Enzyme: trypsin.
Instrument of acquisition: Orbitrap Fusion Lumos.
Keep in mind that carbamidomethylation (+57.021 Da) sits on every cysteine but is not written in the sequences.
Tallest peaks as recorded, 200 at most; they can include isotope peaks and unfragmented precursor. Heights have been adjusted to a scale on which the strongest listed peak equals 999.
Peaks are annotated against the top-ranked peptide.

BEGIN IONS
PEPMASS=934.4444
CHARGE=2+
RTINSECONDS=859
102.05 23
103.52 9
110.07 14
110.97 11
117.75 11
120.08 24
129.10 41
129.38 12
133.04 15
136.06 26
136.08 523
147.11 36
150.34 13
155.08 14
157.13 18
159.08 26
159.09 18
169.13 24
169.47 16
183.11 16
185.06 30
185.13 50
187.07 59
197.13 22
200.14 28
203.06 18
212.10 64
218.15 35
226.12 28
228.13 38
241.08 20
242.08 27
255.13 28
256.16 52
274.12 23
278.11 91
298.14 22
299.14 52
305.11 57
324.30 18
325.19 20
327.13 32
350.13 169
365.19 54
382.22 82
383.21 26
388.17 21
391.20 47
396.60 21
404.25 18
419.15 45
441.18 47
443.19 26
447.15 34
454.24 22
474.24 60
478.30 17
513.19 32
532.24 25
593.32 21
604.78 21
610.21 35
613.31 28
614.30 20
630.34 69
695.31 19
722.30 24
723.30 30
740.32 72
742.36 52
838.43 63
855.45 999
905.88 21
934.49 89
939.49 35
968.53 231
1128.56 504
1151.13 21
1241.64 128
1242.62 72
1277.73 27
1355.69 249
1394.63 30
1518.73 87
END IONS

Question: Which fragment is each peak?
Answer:
- y4, 474.24
- y5 +R, 630.34
- y7 +PQ, 855.45
- y8 +L, 968.53
- y9 +C, 1128.56
- y10 +L, 1241.64
- y11 +N, 1355.69
- b2 +DA, 187.07
- b3 +Y, 350.13
- b4 +Y, 513.19
- b6 +NL, 740.32
- y5-NH3, 613.31
- y7-NH3, 838.43
- b5-NH3, 610.21
- b6-NH3, 723.30
- a2, 159.08
- int(NL-CO), 200.14
- int(PN), 212.10
- int(PQ), 226.12
- int(NL), 228.13
- int(LC), 274.12
- int(YN), 278.11
- int(YY-CO), 299.14
- int(YY), 327.13
- int(PQR), 382.22
- int(YNL), 391.20
- int(YYN), 441.18
- int(PQRPN), 593.32
- imm C(cam), 133.04
- imm Y, 136.08

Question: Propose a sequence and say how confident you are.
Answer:
- DAYYNLCLPQRPNMI | near certain, 99%

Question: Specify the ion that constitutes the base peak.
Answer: Assignment for m/z 855.45: y7, i.e. the last 7 residues (PQRPNMI), charge 1+.

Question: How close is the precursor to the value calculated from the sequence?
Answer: Theoretical m/z = 934.4451, thus error = -0.8 ppm.

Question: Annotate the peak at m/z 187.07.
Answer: It is b2 at m/z 187.07: the first 2 residues (DA), charge 1+.

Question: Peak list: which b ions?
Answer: b2, b3, b4 and b6.